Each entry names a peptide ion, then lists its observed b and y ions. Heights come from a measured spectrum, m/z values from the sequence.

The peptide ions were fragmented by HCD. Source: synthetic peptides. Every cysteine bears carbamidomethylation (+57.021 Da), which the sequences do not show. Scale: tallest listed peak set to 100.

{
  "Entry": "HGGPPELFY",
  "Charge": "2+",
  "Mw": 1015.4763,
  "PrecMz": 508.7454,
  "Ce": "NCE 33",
  "mass_to_charge": [182.081,195.088,223.611,252.109,288.132,329.150,349.162,575.257,688.341,835.410],
  "height": [65,4,3,3,5,27,7,84,100,25],
  "annotation": ["y1+","b2+","b5++","b3+","b6++","y2+","b4+","b6+","b7+","b8+"]
}

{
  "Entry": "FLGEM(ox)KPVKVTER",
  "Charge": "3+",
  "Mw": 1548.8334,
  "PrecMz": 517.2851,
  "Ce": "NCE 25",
  "mass_to_charge": [175.119,261.160,316.690,318.181,405.209,414.751,447.224,478.798,504.278,523.789,552.316,594.259,616.837,632.373,645.348,688.368,701.890,722.354,828.494,918.475,956.589],
  "height": [1,10,1,1,1,1,1,1,2,1,4,1,2,1,100,1,13,1,3,1,1],
  "annotation": ["y1+","b2+","y5++","b3+","y3+","y7++","b4+","y8++","y4+","b9++","y9++","b5+","y10++","y5+","y11++","b12++","y12++","b6+","y7+","b8+","y8+"]
}

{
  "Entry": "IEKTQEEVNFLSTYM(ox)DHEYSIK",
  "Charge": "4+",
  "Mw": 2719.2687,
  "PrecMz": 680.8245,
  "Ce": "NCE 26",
  "mass_to_charge": [147.113,243.134,347.229,429.714,479.248,510.292,536.269,600.335,601.263,609.804,651.787,666.346,695.303,729.378,751.845,821.034,825.379,826.721,858.420,869.735,882.401,931.935,957.489,1038.456,1071.532,1201.519,1218.600,1389.599],
  "height": [14,13,4,10,6,3,10,4,7,9,19,6,100,7,67,4,33,13,25,20,44,5,11,7,9,7,6,8],
  "annotation": ["y1+","b2+","y3+","b7++","b8++","y4+","b9++","b5+","y9++","b10++","y10++","b11++","y11++","b6+","y12++","b20+++","y13++","y20+++","b7+","y21+++","y14++","y15++","b8+","y8+","b9+","y9+","b10+","y11+"]
}

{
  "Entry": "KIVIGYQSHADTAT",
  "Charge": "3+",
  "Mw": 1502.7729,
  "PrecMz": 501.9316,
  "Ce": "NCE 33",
  "mass_to_charge": [120.066,191.103,242.186,341.255,454.339,478.214,511.360,513.790,549.309,606.822,657.346,674.424,692.865],
  "height": [100,2,7,6,3,6,2,3,2,11,6,2,1],
  "annotation": ["y1+","y2+","b2+","b3+","b4+","y5+","b5+","b9++","b10++","b11++","b12++","b6+","b13++"]
}

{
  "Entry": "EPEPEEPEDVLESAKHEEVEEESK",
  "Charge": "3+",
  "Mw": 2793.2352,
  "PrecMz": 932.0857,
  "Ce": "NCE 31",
  "mass_to_charge": [147.113,227.103,234.145,356.145,363.187,492.230,558.246,582.241,621.273,622.294,701.328,720.341,765.850,822.392,849.384,871.926,929.439,978.426,993.961,1042.487,1107.008,1115.485,1171.530,1220.056,1243.580,1264.558,1314.617,1401.649,1530.692,1643.776],
  "height": [6,81,24,62,6,12,9,4,12,6,7,9,4,9,11,13,10,17,8,100,17,26,9,24,11,2,7,11,8,6],
  "annotation": ["y1+","b2+","y2+","b3+","y3+","y4+","y9++","b5+","y5+","y10++","y12++","y6+","y13++","y14++","y7+","y15++","y16++","y8+","y17++","y18++","y19++","y9+","y20++","y21++","y10+","b11+","y11+","y12+","y13+","y14+"]
}

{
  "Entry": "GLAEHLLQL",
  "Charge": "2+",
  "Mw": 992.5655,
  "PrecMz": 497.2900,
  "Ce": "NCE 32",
  "mass_to_charge": [132.102,171.113,242.150,260.160,311.171,367.713,371.193,373.245,431.743,508.251,621.336,623.388,734.420,752.430,823.467,862.478],
  "height": [58,44,62,16,1,2,2,1,2,31,100,6,74,6,18,23],
  "annotation": ["y1+","b2+","b3+","y2+","b6++","b7++","b4+","y3+","b8++","b5+","b6+","y5+","b7+","y6+","y7+","b8+"]
}

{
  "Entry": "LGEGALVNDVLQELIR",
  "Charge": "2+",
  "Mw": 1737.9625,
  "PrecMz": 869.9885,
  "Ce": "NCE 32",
  "mass_to_charge": [171.113,175.119,288.203,357.177,401.287,428.214,530.330,541.298,640.366,658.388,771.472,985.568,1099.611,1198.679,1209.647,1311.763,1382.800,1439.822],
  "height": [9,23,7,6,13,24,10,14,8,12,26,26,100,76,6,45,9,10],
  "annotation": ["b2+","y1+","y2+","b4+","y3+","b5+","y4+","b6+","b7+","y5+","y6+","y8+","y9+","y10+","b12+","y11+","y12+","y13+"]
}

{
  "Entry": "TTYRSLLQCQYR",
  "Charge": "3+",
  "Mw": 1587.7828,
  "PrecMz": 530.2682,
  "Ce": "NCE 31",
  "mass_to_charge": [175.119,203.103,305.153,313.639,338.182,361.695,377.669,418.237,434.211,466.241,482.267,522.267,562.282,609.299,612.319,626.271,693.851,722.383,744.375,754.330,835.467,867.414,963.526,1067.530],
  "height": [9,15,2,8,16,4,3,2,2,25,3,6,2,5,6,81,100,48,29,44,31,8,7,2],
  "annotation": ["y1+","b2+","b5++","y4++","y2+","b6++","y5++","b7++","y6++","y3+","b8++","b4+","b9++","b5+","y9++","y4+","y10++","b6+","y11++","y5+","b7+","y6+","b8+","y8+"]
}

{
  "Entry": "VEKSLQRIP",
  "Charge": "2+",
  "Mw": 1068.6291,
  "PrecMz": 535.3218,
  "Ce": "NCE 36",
  "mass_to_charge": [116.071,229.118,421.266,513.314,626.398,713.430,841.525,970.568],
  "height": [13,12,32,20,19,100,49,13],
  "annotation": ["y1+","b2+","y7++","y4+","y5+","y6+","y7+","y8+"]
}

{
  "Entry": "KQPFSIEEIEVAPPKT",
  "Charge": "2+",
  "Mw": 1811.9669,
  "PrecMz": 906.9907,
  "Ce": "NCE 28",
  "mass_to_charge": [248.160,257.161,345.213,354.214,442.266,501.282,513.303,536.787,588.314,601.309,612.372,650.843,701.398,741.414,778.914,830.441,842.943,847.462,854.498,959.483,983.541,1072.567,1112.583,1201.610,1225.667,1300.678,1312.699,1371.715,1459.768,1556.821],
  "height": [2,18,8,1,100,2,13,1,1,2,3,1,2,4,16,2,3,2,3,2,4,3,8,4,3,3,5,10,1,4],
  "annotation": ["y2+","b2+","y3+","b3+","y4+","b4+","y5+","b9++","b5+","b10++","y6+","b11++","b6+","y7+","y14++","b7+","y15++","b15++","y8+","b8+","y9+","b9+","y10+","b10+","y11+","b11+","y12+","b12+","y13+","y14+"]
}

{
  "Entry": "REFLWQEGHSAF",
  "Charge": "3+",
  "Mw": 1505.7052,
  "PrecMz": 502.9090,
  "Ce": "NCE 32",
  "mass_to_charge": [166.086,286.151,366.695,430.724,433.219,461.214,518.236,546.303,592.286,635.802,647.278,671.320,732.383,775.337,860.441,961.416,1046.505],
  "height": [42,5,7,2,33,5,7,100,4,6,12,3,26,8,4,2,4],
  "annotation": ["y1+","b2+","b5++","b6++","b3+","y4+","y5+","b4+","b9++","b10++","y6+","b11++","b5+","y7+","b6+","y8+","b8+"]
}

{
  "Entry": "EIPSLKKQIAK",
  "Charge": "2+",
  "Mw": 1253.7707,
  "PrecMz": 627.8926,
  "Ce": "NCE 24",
  "mass_to_charge": [147.113,218.150,243.134,506.829,587.388,715.482,915.599,1012.651,1037.635,1108.672],
  "height": [2,2,5,100,1,3,1,20,2,2],
  "annotation": ["y1+","y2+","b2+","y9++","y5+","y6+","y8+","y9+","b9+","b10+"]
}

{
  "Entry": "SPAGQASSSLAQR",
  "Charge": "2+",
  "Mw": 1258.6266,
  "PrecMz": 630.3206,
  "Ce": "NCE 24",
  "mass_to_charge": [175.119,185.092,256.129,303.178,313.151,374.215,441.209,474.249,487.299,502.760,512.246,538.278,574.331,586.805,599.278,661.363,686.310,748.395,773.342,819.432,886.427,947.490,957.464,1004.512,1075.549,1085.522],
  "height": [10,29,34,9,19,16,39,1,7,2,36,13,14,54,8,30,4,82,3,100,5,25,4,62,37,6],
  "annotation": ["y1+","b2+","b3+","y2+","b4+","y3+","b5+","y9++","y4+","y10++","b6+","y11++","y5+","y12++","b7+","y6+","b8+","y7+","b9+","y8+","b10+","y9+","b11+","y10+","y11+","b12+"]
}

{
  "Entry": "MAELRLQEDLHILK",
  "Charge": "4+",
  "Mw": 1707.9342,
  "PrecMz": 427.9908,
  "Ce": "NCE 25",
  "mass_to_charge": [147.113,203.085,255.674,260.197,312.216,332.127,369.729,373.281,422.251,434.250,446.227,459.945,483.922,498.280,502.959,510.340,526.638,543.766,554.822,601.313,623.424,632.872,668.838,689.414,738.451,753.936,867.493],
  "height": [9,12,7,5,28,1,3,7,2,2,1,16,1,1,31,11,100,2,1,1,5,8,1,47,5,17,6],
  "annotation": ["y1+","b2+","y4++","y2+","y5++","b3+","y6++","y3+","y10+++","y7++","b11+++","y11+++","b12+++","y8++","y12+++","y4+","y13+++","b9++","y9++","b5+","y5+","y10++","b11++","y11++","y6+","y12++","y7+"]
}